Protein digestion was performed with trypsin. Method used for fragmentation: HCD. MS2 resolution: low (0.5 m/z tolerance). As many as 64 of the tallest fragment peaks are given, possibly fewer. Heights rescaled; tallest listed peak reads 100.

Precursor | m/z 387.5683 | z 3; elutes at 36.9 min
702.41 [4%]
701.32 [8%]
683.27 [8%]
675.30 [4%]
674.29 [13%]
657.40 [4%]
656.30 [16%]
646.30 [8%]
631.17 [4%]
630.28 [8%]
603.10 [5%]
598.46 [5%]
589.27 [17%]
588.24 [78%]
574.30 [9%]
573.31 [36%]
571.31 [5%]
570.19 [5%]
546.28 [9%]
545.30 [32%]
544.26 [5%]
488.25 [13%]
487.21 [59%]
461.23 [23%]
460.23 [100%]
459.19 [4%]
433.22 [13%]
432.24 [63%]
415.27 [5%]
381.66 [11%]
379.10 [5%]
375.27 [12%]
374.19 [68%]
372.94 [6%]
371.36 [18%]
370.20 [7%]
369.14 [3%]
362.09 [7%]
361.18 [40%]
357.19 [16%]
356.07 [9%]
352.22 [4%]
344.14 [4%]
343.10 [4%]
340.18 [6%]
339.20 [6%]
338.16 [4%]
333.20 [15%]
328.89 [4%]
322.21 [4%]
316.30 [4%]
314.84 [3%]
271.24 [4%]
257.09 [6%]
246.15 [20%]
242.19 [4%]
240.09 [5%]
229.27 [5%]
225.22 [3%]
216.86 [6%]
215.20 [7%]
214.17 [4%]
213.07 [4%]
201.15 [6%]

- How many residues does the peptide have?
  Residues: 10.

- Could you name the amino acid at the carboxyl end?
  R, that is, arginine.

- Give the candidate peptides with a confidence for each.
  RGFVLTLQAR
ID confidence: confident
Other contenders: nothing close

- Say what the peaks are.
  246.15,y2
333.20,a3
344.14,b3-NH3
356.07,y3-H2O
357.19,y3-NH3
361.18,b3
362.09,b3 isotope
374.19,y3
375.27,y3 isotope
381.66,prec-H2O+++
432.24,a4
460.23,b4
461.23,b4 isotope
487.21,y4
488.25,y4 isotope
573.31,b5
574.30,b5 isotope
588.24,y5
589.27,y5 isotope
656.30,b6-H2O
657.40,b6-H2O isotope
674.29,b6
675.30,b6 isotope
701.32,y6
702.41,y6 isotope

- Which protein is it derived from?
  Probable glycine dehydrogenase (decarboxylating) subunit 1 (gcvPA, P54376), residues 306 to 315.